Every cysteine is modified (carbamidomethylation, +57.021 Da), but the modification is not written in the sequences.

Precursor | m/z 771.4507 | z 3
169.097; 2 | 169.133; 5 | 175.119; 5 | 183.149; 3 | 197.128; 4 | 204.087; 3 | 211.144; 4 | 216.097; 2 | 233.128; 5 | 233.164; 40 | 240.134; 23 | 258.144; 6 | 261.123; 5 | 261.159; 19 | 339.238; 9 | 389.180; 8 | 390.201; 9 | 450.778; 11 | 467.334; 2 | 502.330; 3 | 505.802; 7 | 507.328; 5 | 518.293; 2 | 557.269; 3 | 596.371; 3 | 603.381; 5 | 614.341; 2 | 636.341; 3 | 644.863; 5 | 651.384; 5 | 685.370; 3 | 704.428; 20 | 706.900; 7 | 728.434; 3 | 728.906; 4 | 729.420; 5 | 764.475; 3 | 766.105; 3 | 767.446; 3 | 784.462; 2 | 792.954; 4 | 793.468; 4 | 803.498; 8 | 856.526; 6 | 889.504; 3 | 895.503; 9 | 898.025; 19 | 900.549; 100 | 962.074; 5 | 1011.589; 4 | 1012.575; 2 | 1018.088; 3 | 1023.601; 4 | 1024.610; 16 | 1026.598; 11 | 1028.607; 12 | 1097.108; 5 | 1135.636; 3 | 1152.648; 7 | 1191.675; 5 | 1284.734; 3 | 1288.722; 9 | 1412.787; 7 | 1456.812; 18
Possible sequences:
  FIEKPLKPAPYQPVTTTIIR, probability 0.99
Mods: none; Formula: C110H178N26O28; Precursor mass error: -0.1 ppm; Share of listed intensity explained: 87%; Bonds covered: 14 of 19; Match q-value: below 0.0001; Order not shown by the fragments: F1-I2, P5-L6, P8-A9, T17-I19
Peak labels: 169.097 -> internal-PA, 169.133 -> internal-PV-CO, 175.119 -> y1, 183.149 -> internal-PL-CO, 197.128 -> internal-PV, 211.144 -> internal-PL, 233.128 -> internal-PY-CO, 233.164 -> a2, 240.134 -> internal-EK-H2O, 258.144 -> internal-EK, 261.123 -> internal-PY, 261.159 -> b2, 339.238 -> internal-KPL, 389.180 -> internal-PYQ, 390.201 -> b3, 450.778 -> y8++, 467.334 -> internal-KPLK, 502.330 -> y4, 505.802 -> y9-H2O++, 507.328 -> internal-PLKPA, 518.293 -> b4, 557.269 -> internal-PAPYQ, 603.381 -> y5, 644.863 -> y11++, 704.428 -> y6, 706.900 -> b12++, 728.434 -> b6, 728.906 -> y13++, 792.954 -> y14++, 803.498 -> y7, 856.526 -> b7, 889.504 -> y16-NH3++, 898.025 -> y16++, 900.549 -> y8, 962.074 -> y17++, 1011.589 -> y9-NH3, 1018.088 -> y18-NH3++, 1024.610 -> b9, 1026.598 -> y18++, 1028.607 -> y9, 1191.675 -> y10, 1284.734 -> b11, 1288.722 -> y11, 1412.787 -> b12, 1456.812 -> y13

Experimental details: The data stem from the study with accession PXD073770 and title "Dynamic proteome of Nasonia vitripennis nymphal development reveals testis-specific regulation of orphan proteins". Source species: Nasonia vitripennis. Proteolytic enzyme: trypsin. Spectra were acquired on Q Exactive HF.